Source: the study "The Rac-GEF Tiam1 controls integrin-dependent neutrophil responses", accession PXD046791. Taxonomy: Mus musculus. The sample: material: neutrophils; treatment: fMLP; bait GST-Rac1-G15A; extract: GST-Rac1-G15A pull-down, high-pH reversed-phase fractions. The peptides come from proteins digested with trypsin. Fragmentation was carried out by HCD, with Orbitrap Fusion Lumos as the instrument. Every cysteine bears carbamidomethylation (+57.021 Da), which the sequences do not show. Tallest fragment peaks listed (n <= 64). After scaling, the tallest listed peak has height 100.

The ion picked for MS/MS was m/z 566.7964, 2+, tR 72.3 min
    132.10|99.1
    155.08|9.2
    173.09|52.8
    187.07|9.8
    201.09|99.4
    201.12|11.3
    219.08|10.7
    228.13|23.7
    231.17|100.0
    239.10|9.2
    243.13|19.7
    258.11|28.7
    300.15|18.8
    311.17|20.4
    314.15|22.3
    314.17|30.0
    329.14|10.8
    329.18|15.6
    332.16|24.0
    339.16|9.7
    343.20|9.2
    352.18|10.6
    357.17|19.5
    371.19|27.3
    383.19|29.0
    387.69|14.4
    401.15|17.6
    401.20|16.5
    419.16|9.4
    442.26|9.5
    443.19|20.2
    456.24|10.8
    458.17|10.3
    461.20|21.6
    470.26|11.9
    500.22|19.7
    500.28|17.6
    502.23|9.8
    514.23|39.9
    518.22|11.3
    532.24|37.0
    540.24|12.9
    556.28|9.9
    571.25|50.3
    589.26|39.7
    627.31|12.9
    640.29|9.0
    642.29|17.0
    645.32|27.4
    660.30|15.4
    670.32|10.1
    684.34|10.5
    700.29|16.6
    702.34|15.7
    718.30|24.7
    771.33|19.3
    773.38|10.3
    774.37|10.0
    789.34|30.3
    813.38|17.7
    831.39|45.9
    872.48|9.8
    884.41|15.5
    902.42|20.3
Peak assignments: 132.10 (y1); 173.09 (a2); 187.07 (EG internal); 201.09 (b2); 201.12 (IS internal); 219.08 (SM internal); 228.13 (GAV internal); 231.17 (y2); 243.13 (EI internal); 258.11 (EGA internal); 300.15 (LEG internal); 314.15 (ISM-H2O internal); 314.17 (b3); 332.16 (ISM internal); 357.17 (EGAV internal); 371.19 (LEGA internal); 383.19 (b4-H2O); 401.20 (b4); 461.20 (EISM internal); 470.26 (y5-H2O); 514.23 (b5-H2O); 532.24 (b5); 627.31 (b6-H2O); 645.32 (b6); 774.37 (b7); 813.38 (b8-H2O); 831.39 (b8); 884.41 (b9-H2O); 902.42 (b9)
ID: AEISMLEGAVL [0.99]
Modified residues: none | Chemical formula: C49H85N11O17S | Calculated monoisotopic mass: 1131.5846 Da | Precursor mass error: -5.6 ppm | Protein match: Glutathione S-transferase class-mu 26 kDa isozyme (P08515) | Location: 90-100 | Taxon: Schistosoma japonicum | Observed mass: 1131.578 Da | Peptide ends: one end was not made by the enzyme